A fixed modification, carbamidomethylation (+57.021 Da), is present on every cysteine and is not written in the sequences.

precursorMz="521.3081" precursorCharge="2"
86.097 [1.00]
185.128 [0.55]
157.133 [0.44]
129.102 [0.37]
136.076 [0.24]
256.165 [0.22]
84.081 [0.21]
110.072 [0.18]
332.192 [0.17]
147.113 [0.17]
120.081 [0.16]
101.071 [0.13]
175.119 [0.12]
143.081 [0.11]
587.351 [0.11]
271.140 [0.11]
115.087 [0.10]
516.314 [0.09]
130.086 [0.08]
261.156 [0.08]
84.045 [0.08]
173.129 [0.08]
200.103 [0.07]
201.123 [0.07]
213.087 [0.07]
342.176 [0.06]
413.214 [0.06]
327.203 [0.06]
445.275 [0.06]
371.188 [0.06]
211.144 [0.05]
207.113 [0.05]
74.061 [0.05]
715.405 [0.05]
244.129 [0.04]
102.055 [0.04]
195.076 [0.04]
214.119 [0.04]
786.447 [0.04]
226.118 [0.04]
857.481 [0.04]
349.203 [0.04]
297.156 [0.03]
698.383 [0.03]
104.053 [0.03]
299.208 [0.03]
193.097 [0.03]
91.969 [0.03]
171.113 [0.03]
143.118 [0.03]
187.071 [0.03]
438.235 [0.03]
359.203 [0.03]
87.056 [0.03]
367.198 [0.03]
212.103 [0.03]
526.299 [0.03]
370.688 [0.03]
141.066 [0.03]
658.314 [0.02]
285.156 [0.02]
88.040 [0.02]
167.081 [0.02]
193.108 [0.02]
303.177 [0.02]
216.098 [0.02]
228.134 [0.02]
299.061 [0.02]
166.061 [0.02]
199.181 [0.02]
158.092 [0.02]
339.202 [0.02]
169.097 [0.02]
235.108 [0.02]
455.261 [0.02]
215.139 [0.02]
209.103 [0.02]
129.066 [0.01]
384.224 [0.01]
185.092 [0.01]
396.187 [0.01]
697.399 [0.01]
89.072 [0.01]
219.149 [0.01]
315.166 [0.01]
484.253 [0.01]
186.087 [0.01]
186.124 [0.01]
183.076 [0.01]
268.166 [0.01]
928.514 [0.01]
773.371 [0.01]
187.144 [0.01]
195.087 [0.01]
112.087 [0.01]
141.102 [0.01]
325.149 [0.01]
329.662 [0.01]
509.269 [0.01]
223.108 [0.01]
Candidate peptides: {"LAAAQAAIANK": "99%"}
PTMs: none
Backbone bonds with an ion: 10 of 10
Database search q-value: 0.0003
Neutral mass: 1040.602 Da
Peak labels: y1 (147.113) | y2 (261.156) | y3 (332.192) | y4 (445.275) | y5 (516.314) | y6 (587.351) | y7 (715.405) | y8 (786.447) | y9 (857.481) | y10 (928.514) | b2 (185.128) | b3 (256.165) | b4 (327.203) | b5 (455.261) | b6 (526.299) | y1-H2O (129.102) | y1-NH3 (130.086) | y2-NH3 (244.129) | y3-NH3 (315.166) | y7-NH3 (698.383) | b5-NH3 (438.235) | b6-NH3 (509.269) | a2 (157.133) | a4 (299.208) | int. AA-CO (115.087) | int. AA (143.081) | int. AN-CO (158.092) | int. AN (186.087) | int. AQ (200.103) | int. AAA (214.119) | int. AAQ (271.140) | int. AAAQ (342.176) | int. QAAI (384.224) | imm. Q-NH3 (84.045) | imm. K-NH3 (84.081) | imm. L/I (86.097) | imm. N (87.056) | imm. Q (101.071)

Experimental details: The proteins underwent trypsin digestion. MS/MS on Q Exactive, fragmentation by HCD.